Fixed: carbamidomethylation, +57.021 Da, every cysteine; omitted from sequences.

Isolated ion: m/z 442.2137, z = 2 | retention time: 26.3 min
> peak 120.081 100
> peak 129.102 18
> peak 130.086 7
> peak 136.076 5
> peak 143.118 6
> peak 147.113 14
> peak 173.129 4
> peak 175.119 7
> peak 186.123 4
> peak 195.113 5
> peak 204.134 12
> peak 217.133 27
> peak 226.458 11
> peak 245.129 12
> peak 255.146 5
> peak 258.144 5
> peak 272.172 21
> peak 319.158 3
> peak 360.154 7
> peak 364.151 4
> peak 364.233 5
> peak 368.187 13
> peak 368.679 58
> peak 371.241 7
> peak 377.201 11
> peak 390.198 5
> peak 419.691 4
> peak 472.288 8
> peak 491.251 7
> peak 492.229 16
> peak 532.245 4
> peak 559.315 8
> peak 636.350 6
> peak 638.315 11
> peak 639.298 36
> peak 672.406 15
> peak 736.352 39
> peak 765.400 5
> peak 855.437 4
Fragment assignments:
147.113	y1 +K
377.201	y3 +TE
492.229	y4 +D
639.298	y5 +F
736.352	y6 +P
368.679	y6++
245.129	b2 +FP
129.102	y1-H2O
130.086	y1-NH3
258.144	y2-H2O
217.133	a2
360.154	PFD internal
364.151	FDT internal
120.081	imm(F)
Best hit: FPFDTEK (confidence 0.98)
Modified residues: none | Elemental formula: C42H58N8O13 | Monoisotopic mass: 882.4123 Da | Intensity explained: 65% | Bonds covered: 5 of 6

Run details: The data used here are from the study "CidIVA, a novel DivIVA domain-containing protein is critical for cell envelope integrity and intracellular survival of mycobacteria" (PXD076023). Digestion of the proteins employed trypsin. Fragment spectra were generated by HCD and measured on orbitrap.